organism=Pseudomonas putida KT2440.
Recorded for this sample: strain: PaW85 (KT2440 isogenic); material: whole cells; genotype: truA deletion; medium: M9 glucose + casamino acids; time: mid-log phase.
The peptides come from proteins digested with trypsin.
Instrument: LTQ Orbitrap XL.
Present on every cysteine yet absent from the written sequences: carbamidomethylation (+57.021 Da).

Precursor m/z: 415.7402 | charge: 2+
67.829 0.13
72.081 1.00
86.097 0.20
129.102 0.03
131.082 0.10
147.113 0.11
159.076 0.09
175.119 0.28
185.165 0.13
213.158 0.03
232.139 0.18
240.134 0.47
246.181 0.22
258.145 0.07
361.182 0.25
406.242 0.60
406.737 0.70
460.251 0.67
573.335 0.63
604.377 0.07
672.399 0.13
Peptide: GTVLVEGR
Probability: 0.99
PTMs: none
Chemical formula: C35H63N11O12
Mass error: +0.1 ppm
Explained intensity: 81%
Bonds covered: 6 of 7
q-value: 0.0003
Protein match: Phosphoenolpyruvate synthase (ppsA, Q88L53)
Protein positions: 353-360
Organism: Pseudomonas putida
Observed mass: 829.466 Da
Peaks accounted for: y1 +R at 175.119 | y2 +G at 232.139 | y3 +E at 361.182 | y4 +V at 460.251 | y5 +L at 573.335 | y6 +V at 672.399 | b2 +GT at 159.076 | b3 +V at 258.145 | b3-H2O at 240.134 | a2 at 131.082 | precursor-H2O 2+ at 406.737 | VL-CO internal at 185.165 | VL internal at 213.158 | immonium V at 72.081 | immonium L/I at 86.097